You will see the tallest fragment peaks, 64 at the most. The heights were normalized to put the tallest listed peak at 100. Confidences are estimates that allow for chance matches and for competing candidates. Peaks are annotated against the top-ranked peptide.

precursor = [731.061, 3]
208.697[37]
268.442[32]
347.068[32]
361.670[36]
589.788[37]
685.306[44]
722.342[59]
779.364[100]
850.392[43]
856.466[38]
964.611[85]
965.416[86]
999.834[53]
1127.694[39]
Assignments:
- 722.342: y6
- 361.670: y6^2+
- 779.364: y7 +G
- 850.392: y8 +A
- 965.416: y9 +D
- 964.611: b9
Potential peptides:
#1 KIGQPTLLLYVDAGPETM[Oxidation]TK: 0.90
PTMs: oxidation on M18
Elemental formula: C98H163N23O31S
Backbone bonds with an ion: 5 of 19
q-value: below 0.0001
Neutral mass: 2190.161 Da
Order not fixed by the main ion series: K1-L9, Y10-V11, P15-K20

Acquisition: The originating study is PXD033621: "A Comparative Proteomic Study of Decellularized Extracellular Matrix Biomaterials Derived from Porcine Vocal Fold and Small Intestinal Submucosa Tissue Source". Species: Sus scrofa. Sample details: material: vocal fold; treatment: native (not decellularized). Proteins were cut into peptides with trypsin. The mass spectrometer was Orbitrap Fusion.